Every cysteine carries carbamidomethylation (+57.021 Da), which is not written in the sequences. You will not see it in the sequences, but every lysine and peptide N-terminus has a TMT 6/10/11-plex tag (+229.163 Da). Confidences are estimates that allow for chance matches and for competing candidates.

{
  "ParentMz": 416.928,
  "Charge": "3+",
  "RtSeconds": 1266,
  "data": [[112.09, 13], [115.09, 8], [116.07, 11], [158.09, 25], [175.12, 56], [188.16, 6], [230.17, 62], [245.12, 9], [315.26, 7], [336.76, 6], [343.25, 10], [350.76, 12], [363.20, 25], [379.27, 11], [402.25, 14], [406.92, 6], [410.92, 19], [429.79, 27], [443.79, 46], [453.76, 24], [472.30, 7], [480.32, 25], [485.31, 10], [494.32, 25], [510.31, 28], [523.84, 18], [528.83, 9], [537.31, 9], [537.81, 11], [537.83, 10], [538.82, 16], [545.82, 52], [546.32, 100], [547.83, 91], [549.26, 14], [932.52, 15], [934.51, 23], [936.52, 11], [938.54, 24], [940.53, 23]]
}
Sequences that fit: {"LKGETSR": 0.99}
Modified residues: only the fixed ones; Elemental formula: C48[13C]8H99N13[15N]2O16; Theoretical neutral mass: 1247.7603 Da; Matched intensity: 42%; Backbone bonds with an ion: 6 of 6; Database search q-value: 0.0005; Organism: Rattus norvegicus; Neutral mass: 1247.762 Da; Residues the ladder does not order: none
Explained peaks: 175.12 y1 +R; 363.20 y3 +TS; 549.26 y5 +GE; 453.76 y6 2+ +K; 343.25 b1 +L; 350.76 b2 2+ +K; 379.27 b3 2+ +G; 443.79 b4 2+ +E; 494.32 b5 2+ +T; 537.83 b6 2+ +S; 158.09 y1-NH3; 245.12 y2-NH3; 485.31 b5-H2O 2+; 528.83 b6-H2O 2+; 315.26 a1; 410.92 precursor-H2O 3+; 112.09 imm. R-NH3; 230.17 tag ion

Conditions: The sample was prepared from Rattus norvegicus. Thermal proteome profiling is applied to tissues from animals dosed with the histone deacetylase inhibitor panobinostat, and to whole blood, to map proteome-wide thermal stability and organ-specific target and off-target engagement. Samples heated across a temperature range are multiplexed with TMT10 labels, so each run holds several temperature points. Proteins were subjected to digestion with trypsin. The measurements used Q Exactive as the mass spectrometer and HCD for fragmentation.